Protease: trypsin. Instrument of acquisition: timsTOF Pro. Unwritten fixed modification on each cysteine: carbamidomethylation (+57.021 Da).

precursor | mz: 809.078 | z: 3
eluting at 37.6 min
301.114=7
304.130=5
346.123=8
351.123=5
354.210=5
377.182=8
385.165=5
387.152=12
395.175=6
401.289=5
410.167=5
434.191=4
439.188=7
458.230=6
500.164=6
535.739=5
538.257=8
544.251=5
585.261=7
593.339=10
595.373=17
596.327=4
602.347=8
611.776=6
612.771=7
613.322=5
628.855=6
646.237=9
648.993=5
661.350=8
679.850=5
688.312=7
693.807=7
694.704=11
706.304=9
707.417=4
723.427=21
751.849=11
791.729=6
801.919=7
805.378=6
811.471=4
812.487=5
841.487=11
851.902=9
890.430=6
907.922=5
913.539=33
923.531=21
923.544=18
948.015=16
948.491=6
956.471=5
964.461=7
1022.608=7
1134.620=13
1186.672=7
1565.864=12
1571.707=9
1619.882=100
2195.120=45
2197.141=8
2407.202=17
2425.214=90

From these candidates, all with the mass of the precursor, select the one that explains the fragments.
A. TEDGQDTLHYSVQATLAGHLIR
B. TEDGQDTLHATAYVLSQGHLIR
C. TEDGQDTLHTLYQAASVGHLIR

TEDGQDTLHATAYVLSQGHLIR, choice B. For the b and y ions, the match counts are 7 for A, 15 for B and 9 for C.

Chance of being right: 0.99
Labelled peaks: y3 401.289 | y5 595.373 | y6 723.427 | y8 923.544 | y9 1022.608 | y10 2+ 593.339 | y11 2+ 628.855 | y14 1565.864 | y17 2+ 948.015 | y20 2195.120 | b3 346.123 | b6 646.237 | b11 2+ 585.261 | b14 2+ 751.849 | b16 2+ 851.902 | b12-H2O 2+ 611.776 | b13-NH3 2+ 693.807 | precursor 2425.214 | internal-DGQ 301.114